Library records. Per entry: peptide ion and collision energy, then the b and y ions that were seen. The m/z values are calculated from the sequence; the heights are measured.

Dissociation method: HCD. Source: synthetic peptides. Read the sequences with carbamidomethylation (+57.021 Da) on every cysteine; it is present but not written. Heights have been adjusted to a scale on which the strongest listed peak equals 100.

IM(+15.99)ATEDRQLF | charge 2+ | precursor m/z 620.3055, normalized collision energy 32
166.086 21 y1
261.127 25 b2
279.170 2 y2
332.164 6 b3
433.212 2 b4
481.224 9 b8^2
537.766 5 b9^2
563.330 12 y4
563.763 2 y9^2
678.357 12 y5
807.400 18 y6
833.382 2 b7
908.447 30 y7
961.441 12 b8
979.484 100 y8
1074.525 4 b9
1126.520 9 y9

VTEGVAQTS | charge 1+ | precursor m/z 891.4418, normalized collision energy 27
106.050 5 y1
201.123 13 b2
207.098 10 y2
330.166 6 b3
335.156 31 y3
387.187 100 b4
406.193 28 y4
486.256 87 b5
505.262 6 y5
557.293 66 b6
562.283 16 y6
685.352 76 b7
691.326 23 y7
786.399 47 b8
792.373 8 y8

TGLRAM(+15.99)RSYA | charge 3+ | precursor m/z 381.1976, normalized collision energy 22
159.076 4 b2
435.716 5 y7^2
492.258 31 y8^2
520.769 100 y9^2
526.769 4 b9^2

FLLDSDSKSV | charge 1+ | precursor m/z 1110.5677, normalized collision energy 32
205.118 2 y2
261.160 100 b2
333.213 31 y3
374.244 16 b3
420.245 33 y4
489.271 26 b4
535.272 14 y5
576.303 11 b5
622.304 35 y6
691.330 27 b6
778.362 21 b7
850.415 24 y8
906.457 24 b8
963.499 6 y9
993.489 53 b9

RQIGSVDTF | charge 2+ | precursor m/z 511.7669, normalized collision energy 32
166.086 44 y1
267.134 26 y2
285.167 6 b2
398.251 8 b3
429.227 4 b8^2
455.272 6 b4
542.305 28 b5
641.373 33 b6
756.400 100 b7
857.448 24 b8

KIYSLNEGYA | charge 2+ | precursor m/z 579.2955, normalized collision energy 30
242.186 8 b2
253.118 36 y2
310.140 5 y3
360.208 4 b6^2
405.250 18 b3
424.729 14 b7^2
439.182 2 y4
453.240 7 b8^2
492.282 5 b4
534.772 1 b9^2
553.225 3 y5
605.366 17 b5
719.409 19 b6
753.341 1 y7
848.451 11 b7
905.473 100 b8
1068.536 13 b9

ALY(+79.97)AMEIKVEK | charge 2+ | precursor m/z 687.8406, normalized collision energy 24
147.113 48 y1
185.128 16 b2
276.155 30 y2
375.224 15 y3
428.158 60 b3
499.195 59 b4
503.319 53 y4
595.780 100 y9^2
616.403 16 y5
652.322 35 y10^2
745.445 49 y6
759.278 18 b6
872.362 26 b7
876.486 38 y7
947.523 56 y8
1099.526 11 b9
1190.553 60 y9
1228.568 14 b10

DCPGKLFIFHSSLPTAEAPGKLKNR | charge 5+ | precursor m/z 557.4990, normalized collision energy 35
175.119 20 y1
265.674 2 y4^2
271.508 7 y7^3
276.065 28 b2
289.162 5 y2
329.722 4 y5^2
358.232 9 y6^2
406.759 100 y7^2
417.257 11 y3
427.914 14 y12^3
442.277 41 y8^2
506.799 18 y9^2
530.341 15 y4
542.317 30 y10^2
592.841 16 y11^2
608.303 4 b10^2
618.339 3 y17^3
641.367 10 y12^2
651.819 4 b11^2
671.318 2 b6
695.335 7 b12^2
705.057 1 y19^3
715.457 7 y6
741.425 1 y14^2
751.877 6 b13^2
784.941 2 y15^2
785.450 2 y21^3
804.457 2 y22^3
812.510 18 y7
818.387 1 b7
832.442 1 b23^3
883.547 3 y8
931.471 1 b8
1012.590 1 y9

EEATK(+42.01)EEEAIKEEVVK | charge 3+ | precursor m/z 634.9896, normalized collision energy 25
147.113 4 y1
259.092 15 b2
366.219 3 y6^2
458.279 3 y8^2
522.800 6 y9^2
587.322 22 y10^2
651.843 100 y11^2
730.325 2 b6
731.430 4 y6
736.896 96 y12^2
787.420 69 y13^2
822.938 82 y14^2
887.459 7 y15^2

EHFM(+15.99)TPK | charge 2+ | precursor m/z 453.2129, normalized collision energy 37
147.113 35 y1
244.166 100 y2
267.109 36 b2
345.213 19 y3
388.692 20 y6^2
414.177 15 b3
492.249 11 y4
561.213 4 b4
639.317 27 y5

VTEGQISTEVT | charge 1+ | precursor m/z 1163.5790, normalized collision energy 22
515.246 11 b5
536.256 1 y5
628.330 48 b6
649.340 8 y6
715.362 15 b7
777.399 2 y7
816.410 13 b8
834.420 5 y8
945.452 64 b9
963.463 6 y9
1044.521 100 b10
1064.511 1 y10

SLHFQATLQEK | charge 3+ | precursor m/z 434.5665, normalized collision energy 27
147.113 16 y1
201.123 13 b2
259.153 12 y4^2
276.155 21 y2
307.158 14 b5^2
309.676 8 y5^2
338.182 28 b3
342.677 4 b6^2
393.201 7 b7^2
404.214 38 y3
485.251 17 b4
517.298 100 y4
551.288 18 y9^2
578.293 2 b10^2
607.830 5 y10^2
613.309 34 b5
618.346 76 y5
684.346 27 b6
689.383 32 y6
785.394 7 b7
817.441 2 y7
964.510 3 y8

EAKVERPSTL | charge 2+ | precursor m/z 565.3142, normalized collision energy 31
132.102 6 y1
233.150 24 y2
320.182 3 y3
357.201 11 b6^2
405.727 22 b7^2
417.234 38 y4
449.243 31 b8^2
499.767 22 b9^2
702.378 10 y6
713.394 100 b6
801.446 9 y7
897.479 14 b8